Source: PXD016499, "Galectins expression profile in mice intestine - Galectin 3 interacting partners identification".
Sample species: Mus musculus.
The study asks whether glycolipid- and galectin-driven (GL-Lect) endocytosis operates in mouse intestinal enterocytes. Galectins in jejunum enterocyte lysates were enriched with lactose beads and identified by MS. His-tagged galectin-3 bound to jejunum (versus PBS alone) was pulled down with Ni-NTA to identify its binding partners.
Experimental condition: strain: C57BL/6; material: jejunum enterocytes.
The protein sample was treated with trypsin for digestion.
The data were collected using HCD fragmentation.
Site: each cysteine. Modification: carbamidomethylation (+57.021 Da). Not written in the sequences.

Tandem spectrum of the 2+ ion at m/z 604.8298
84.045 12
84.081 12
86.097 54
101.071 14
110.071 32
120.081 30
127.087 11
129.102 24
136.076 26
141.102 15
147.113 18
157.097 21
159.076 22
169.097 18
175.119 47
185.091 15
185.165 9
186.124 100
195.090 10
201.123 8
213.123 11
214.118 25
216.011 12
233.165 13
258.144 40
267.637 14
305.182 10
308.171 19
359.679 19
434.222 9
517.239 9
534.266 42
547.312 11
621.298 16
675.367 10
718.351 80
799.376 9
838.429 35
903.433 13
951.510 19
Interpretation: TGVIYQIEGTK
Confidence in the match: confident
PTMs: none | Chemical formula: C54H89N13O18 | Monoisotopic mass: 1207.6449 Da | Explained intensity: 35% | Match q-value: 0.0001 | Organism: Mus musculus | Observed mass: 1207.645 Da | Stretches of unproven order: T1-G2, G9-T10
Peak labels:
86.097  imm. L/I
258.144  b_3
838.429  y_7
136.076  imm. Y
129.102  y_1-H2O
159.076  b_2
951.510  y_8
147.113  y_1
101.071  imm. Q
84.045  imm. E-H2O
84.081  imm. K-NH3
547.312  y_5
675.367  y_6
305.182  y_3
434.222  y_4
Further peaks fit a co-eluting peptide: NVLGHMQQGGAPSPFDR (3+), giving y_1 175.119, b_2 214.118, y_4 534.266, y_5 621.298, y_6 718.351, y_9 903.433